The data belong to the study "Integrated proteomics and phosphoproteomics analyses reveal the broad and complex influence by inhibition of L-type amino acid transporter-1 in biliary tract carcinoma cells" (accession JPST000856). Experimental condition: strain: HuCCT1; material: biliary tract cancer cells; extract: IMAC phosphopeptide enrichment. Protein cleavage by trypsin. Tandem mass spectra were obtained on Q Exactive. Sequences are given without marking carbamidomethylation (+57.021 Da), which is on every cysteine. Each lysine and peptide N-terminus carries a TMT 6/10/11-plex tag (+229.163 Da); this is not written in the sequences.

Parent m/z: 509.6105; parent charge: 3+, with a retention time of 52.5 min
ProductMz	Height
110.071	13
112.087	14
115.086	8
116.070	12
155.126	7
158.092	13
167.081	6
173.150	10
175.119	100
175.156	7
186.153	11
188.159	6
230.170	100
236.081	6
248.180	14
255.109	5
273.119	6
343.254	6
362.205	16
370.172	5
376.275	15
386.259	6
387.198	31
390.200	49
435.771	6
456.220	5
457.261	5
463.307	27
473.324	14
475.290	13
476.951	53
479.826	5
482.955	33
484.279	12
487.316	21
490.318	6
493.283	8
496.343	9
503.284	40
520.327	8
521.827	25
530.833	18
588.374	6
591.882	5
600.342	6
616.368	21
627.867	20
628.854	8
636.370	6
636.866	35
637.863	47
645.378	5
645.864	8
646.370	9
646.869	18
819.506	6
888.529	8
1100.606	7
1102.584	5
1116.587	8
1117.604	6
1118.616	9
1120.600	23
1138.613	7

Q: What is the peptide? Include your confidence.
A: CLIKS[+79.9663]PDR [very high]

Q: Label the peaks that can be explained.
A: 112.087 = imm(R-17); 158.092 = y1-17; 175.119 = y1; 230.170 = intact tag; 273.119 = y2-17; 362.205 = a1; 370.172 = y3-17; 387.198 = y3; 390.200 = b1; 456.220 = y4-98; 475.290 = a2; 476.951 = p-98^3; 487.316 = b4^2; 503.284 = b2; 520.327 = y7-98^2; 521.827 = b5-98^2; 588.374 = a3; 616.368 = b3; 627.867 = b7-98^2; 1120.600 = y7-17

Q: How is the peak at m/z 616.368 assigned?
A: The signal at m/z 616.368 is annotated b3: the first 3 residues (CLI), charge 1+.

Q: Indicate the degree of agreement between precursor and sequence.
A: Calculated m/z: 509.6104; error: +0.2 ppm.

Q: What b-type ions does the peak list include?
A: b1, b2, b3 and b4.